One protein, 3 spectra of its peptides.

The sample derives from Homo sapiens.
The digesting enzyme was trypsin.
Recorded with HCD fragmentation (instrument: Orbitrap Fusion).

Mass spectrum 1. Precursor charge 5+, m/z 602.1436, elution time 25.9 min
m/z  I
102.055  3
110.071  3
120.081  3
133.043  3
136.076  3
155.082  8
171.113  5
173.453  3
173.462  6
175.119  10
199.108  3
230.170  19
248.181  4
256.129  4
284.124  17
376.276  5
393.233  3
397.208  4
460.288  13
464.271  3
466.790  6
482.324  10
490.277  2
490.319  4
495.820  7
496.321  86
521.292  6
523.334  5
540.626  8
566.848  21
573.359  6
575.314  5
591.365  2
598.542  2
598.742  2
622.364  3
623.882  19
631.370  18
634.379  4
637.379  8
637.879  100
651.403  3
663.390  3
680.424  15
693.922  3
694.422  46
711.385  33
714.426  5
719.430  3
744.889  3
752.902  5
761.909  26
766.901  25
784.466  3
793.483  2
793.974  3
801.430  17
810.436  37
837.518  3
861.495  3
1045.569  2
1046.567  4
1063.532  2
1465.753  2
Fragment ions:
175.119,y1 +R
460.288,y4 +TIA
575.314,y5 +D
466.790,y6 2+ +K[+229.1629]
523.334,y7 2+ +L
566.848,y8 2+ +S
631.370,y9 2+ +E
711.385,y10 2+ +C[+57.0215]
761.909,y11 2+ +T
810.436,y12 2+ +P
540.626,y12 3+
393.233,b1 +[+229.1629]-Y
464.271,b2 +A
521.292,b3 +G
634.379,b4 +L
496.321,b5 2+ +K[+229.1629]
573.359,b7 2+ +PG
637.879,b8 2+ +E
694.422,b9 2+ +L
622.364,y9-H2O 2+
752.902,y11-H2O 2+
801.430,y12-H2O 2+
784.466,b11-H2O 2+
598.542,parent-H2O 5+
598.742,parent-NH3 5+
155.082,internal PG
171.113,internal GL
199.108,internal PT
284.124,internal PGE
397.208,internal PGEL
102.055,imm E
133.043,imm C(cam)
136.076,imm Y
230.170,tag ion
Candidate: [+229.1629]-YAGLK[+229.1629]PGELPTC[+57.0215]ESLK[+229.1629]DTIAR
Certainty: 99%

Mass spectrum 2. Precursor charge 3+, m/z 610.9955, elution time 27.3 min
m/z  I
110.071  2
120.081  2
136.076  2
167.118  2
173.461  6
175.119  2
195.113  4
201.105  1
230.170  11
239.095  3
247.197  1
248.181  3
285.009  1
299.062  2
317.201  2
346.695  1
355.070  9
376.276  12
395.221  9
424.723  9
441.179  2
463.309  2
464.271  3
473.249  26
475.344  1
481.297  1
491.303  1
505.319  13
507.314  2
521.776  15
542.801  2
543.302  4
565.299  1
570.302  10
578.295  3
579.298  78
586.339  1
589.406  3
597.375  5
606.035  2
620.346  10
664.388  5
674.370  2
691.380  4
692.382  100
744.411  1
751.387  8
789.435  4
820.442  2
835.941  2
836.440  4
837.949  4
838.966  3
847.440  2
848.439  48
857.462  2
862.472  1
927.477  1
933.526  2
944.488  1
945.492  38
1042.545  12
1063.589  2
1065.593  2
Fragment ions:
376.276,y1 +K[+229.1629]
505.319,y2 +E
620.346,y3 +D
751.387,y4 +M
848.439,y5 +P
424.723,y5 2+
945.492,y6 +P
473.249,y6 2+
1042.545,y7 +P
521.776,y7 2+
570.302,y8 2+ +P
317.201,b1 +[+229.1629]-S
464.271,b2 +F
579.298,b3 +D
692.382,b4 +I
789.435,b5 +P
927.477,y6-H2O
674.370,b4-H2O
664.388,a4
167.118,internal PP-CO
195.113,internal PP
441.179,internal PPMD
120.081,imm F
230.170,tag ion
Candidate: [+229.1629]-SFDIPPPPMDEK[+229.1629]
Certainty: 99%

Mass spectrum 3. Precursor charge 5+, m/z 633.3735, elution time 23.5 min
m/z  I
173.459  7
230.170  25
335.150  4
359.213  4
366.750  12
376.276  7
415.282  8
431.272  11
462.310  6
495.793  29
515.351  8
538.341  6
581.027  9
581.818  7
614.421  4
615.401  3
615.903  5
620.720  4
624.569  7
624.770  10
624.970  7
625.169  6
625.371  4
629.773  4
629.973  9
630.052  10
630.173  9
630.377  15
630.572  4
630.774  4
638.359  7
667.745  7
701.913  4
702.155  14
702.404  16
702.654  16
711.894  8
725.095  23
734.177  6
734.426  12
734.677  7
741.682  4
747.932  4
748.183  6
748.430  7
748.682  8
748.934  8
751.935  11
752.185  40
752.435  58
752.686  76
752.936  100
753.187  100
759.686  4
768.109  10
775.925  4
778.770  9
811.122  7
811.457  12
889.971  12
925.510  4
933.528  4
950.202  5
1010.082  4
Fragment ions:
376.276,y1 +K[+229.1629]
366.750,y4 2+ +TVR
431.272,y5 2+ +E
495.793,y6 2+ +E
581.818,y8 2+ +GD
638.359,y9 2+ +L
711.894,y10 2+ +F
775.925,y11 2+ +Q
889.971,y13 2+ +PM
778.770,y16 3+ +PTK[+229.1629]
359.213,b1 +[+229.1629]-E
415.282,b3 2+ +LK[+229.1629]
462.310,b6 3+ +PTK[+229.1629]
538.341,b8 3+ +PM
581.027,b9 3+ +Q
630.052,b10 3+ +F
667.745,b11 3+ +L
725.095,b13 3+ +GD
768.109,b14 3+ +E
811.122,b15 3+ +E
515.351,y2-NH3
614.421,y3-NH3
629.773,parent-H2O 5+
629.973,parent-NH3 5+
230.170,tag ion
630.173,parent-NH3 5+ isotope
630.377,parent-NH3 5+ 2nd isotope
630.572,parent-NH3 5+ 3rd isotope
811.457,b15 3+ isotope
Candidate: [+229.1629]-ELK[+229.1629]PTK[+229.1629]PMQFLGDEETVRK[+229.1629]
Certainty: 99%

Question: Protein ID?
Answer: Phosphoglycerate mutase 2 (PGAM2, P15259).

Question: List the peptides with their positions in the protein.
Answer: SFDIPPPPMDEK (118-129), YAGLKPGELPTCESLKDTIAR (142-162), ELKPTKPMQFLGDEETVRK (223-241).

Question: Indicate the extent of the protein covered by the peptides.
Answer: 52 of 253 residues (21%).